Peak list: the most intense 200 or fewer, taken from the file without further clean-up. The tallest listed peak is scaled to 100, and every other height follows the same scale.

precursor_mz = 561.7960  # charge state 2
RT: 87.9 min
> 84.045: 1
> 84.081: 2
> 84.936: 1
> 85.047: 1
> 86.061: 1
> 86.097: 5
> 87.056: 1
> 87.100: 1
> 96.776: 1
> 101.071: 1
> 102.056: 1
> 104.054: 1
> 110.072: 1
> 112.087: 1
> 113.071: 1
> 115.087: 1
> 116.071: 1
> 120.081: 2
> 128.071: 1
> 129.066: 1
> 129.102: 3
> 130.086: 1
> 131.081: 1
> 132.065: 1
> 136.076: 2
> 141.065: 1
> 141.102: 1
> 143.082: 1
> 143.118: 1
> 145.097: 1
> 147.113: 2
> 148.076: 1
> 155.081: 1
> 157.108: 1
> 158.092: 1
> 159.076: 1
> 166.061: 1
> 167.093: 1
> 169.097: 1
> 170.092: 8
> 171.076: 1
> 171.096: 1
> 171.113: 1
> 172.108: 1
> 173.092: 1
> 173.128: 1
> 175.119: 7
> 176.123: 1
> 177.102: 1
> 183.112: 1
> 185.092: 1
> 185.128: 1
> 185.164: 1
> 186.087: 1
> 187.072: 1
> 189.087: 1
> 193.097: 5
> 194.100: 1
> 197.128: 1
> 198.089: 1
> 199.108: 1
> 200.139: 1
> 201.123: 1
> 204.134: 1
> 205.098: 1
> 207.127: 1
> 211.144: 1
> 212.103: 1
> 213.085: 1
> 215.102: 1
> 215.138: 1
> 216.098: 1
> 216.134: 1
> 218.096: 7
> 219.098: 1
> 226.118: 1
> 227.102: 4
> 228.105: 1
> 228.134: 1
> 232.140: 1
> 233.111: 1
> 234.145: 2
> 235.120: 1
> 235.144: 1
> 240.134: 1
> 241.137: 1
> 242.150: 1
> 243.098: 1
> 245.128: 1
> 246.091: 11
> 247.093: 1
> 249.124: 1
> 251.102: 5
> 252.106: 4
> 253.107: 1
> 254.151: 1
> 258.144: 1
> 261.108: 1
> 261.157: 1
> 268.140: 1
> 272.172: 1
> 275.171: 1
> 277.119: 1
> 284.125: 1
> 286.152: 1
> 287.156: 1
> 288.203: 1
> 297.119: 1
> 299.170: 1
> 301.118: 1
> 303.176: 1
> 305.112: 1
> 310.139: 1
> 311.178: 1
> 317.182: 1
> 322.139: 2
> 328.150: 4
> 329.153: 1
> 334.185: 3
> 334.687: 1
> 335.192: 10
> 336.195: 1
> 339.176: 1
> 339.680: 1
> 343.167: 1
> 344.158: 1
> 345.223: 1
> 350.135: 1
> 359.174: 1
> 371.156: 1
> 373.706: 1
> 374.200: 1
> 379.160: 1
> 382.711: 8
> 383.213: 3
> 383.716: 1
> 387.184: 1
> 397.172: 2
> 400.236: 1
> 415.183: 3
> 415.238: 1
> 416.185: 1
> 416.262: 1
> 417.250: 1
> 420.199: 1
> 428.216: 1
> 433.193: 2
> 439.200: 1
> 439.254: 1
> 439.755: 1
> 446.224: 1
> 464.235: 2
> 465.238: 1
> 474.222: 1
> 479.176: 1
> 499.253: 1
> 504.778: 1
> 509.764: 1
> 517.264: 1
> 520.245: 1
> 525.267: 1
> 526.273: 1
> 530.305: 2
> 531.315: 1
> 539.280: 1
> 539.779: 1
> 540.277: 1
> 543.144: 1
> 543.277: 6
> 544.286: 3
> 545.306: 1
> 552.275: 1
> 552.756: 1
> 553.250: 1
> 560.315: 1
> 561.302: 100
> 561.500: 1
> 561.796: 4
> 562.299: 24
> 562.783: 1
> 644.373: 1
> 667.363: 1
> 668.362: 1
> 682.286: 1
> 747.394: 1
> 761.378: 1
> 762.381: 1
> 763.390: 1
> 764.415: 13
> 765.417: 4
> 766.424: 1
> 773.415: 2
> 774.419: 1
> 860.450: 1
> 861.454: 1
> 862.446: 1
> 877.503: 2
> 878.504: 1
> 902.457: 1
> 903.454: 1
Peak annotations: 764.415 (y7+); 246.091 (b2+); 382.711 (y7++); 218.096 (a2+); 175.119 (y1+); 86.097 (immonium L/I); 765.417 (y7+ 13C); 561.796 (precursor++); 334.185 (y6++); 383.213 (y7++ 13C); 877.503 (y8+); 530.305 (y5+); 439.254 (y8++); 667.363 (y6+); 158.092 (y1-NH3+); 110.072 (immonium H); 176.123 (y1+ 13C); 359.174 (b3+); 878.504 (y8+ 13C); 416.262 (y4+); 247.093 (b2+ 13C); 446.224 (b8++); 112.087 (immonium R-NH3); 299.170 (internal-NAL); 747.394 (y7-NH3+); 232.140 (y2+); 87.056 (a1+); 766.424 (y7+ 13C2); 504.778 (y9++); 439.755 (y8++ 13C); 383.716 (y7++ 13C2); 374.200 (y7-NH3++); 345.223 (y3+); 87.100 (immonium L/I 13C); 219.098 (a2+ 13C); 334.687 (y6++ 13C); 668.362 (y6+ 13C); 242.150 (internal-ALG); 104.054 (immonium M); 420.199 (internal-PHNA); 157.108 (y1-H2O+)
Best hit: [+57.0215]-GMLPHNALGR
Estimated confidence: highly likely, 85%
Modifications: carbamidomethylation on the N-terminus | Elemental formula: C47H79N17O13S | Theoretical neutral mass: 1121.5764 Da | Precursor mass error: +0.9 ppm | Matched intensity: 25% | Bond coverage: 9 of 9 | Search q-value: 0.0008 | Observed mass: 1121.577 Da

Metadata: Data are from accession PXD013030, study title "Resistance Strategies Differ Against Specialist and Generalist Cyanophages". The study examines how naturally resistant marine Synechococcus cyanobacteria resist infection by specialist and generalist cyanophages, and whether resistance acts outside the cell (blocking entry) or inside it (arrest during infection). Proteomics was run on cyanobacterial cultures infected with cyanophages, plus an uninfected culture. Recorded for this sample: organism: Synechococcus; treatment: cyanophage infection. Digest: trypsin. Fragmentation was carried out by HCD, with Q Exactive as the instrument.